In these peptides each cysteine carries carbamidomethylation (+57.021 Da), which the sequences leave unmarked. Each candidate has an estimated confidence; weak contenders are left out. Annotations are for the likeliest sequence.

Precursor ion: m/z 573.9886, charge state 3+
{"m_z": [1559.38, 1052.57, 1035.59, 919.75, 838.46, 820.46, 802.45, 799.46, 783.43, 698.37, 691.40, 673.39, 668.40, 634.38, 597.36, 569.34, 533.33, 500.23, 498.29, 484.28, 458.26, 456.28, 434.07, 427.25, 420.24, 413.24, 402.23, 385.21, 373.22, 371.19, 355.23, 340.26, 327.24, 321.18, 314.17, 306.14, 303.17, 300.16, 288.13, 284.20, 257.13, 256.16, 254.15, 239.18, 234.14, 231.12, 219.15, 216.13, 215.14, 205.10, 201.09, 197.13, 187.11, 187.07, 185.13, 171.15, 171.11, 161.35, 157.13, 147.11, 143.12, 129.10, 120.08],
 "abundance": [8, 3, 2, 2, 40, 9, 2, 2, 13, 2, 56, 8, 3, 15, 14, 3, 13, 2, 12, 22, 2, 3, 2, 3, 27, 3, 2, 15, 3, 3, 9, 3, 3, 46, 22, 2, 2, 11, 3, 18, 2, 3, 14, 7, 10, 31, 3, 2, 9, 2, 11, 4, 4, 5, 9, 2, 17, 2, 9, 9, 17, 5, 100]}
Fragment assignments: 120.08 = imm F, 129.10 = y1-H2O, 143.12 = a2, 147.11 = y1, 157.13 = int(AL-CO), 171.11 = b2, 185.13 = int(AL), 187.07 = int(AD), 187.11 = int(VS), 197.13 = int(TL-H2O), 201.09 = int(AE), 205.10 = int(FG), 215.14 = int(TL), 216.13 = y2-H2O, 234.14 = y2, 256.16 = int(ALA), 284.20 = b3, 288.13 = int(FGT-H2O), 300.16 = int(IAD), 303.17 = y3-H2O, 306.14 = int(FGT), 314.17 = int(LAE), 321.18 = y3, 355.23 = b4, 385.21 = int(ALAE), 402.23 = y4-H2O, 420.24 = y4, 427.25 = int(LAEI), 456.28 = a5, 484.28 = b5, 533.33 = y5, 597.36 = b6, 634.38 = y6, 668.40 = b7, 673.39 = y7-H2O, 691.40 = y7, 783.43 = b8, 820.46 = y8-H2O, 838.46 = y8, 1052.57 = y10
Best hit: VALAEIADVFGTLVSSK
Chance of being right: 0.99
Modifications: none
Elemental formula: C78H130N18O25
Calculated monoisotopic mass: 1718.9455 Da
Precursor error: -0.9 ppm
Bonds covered: 15 of 16
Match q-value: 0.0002
Protein's organism: Verticillium dahliae
Neutral mass: 1718.944 Da
Order not shown by the fragments: V1-A2

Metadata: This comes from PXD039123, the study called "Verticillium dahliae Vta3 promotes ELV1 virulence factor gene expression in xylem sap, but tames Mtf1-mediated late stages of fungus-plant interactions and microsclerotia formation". The sample derives from Verticillium dahliae JR2. Sample details: strain: JR2; material: mycelium; medium: potato dextrose medium; time: 5 days growth; extract: GFP-Trap pull-down eluate. Peptides were generated by digestion with trypsin. Note that the instrument was Q Exactive HF. Multiply charged fragments may be listed at their singly charged m/z, since the data were charge-deconvoluted.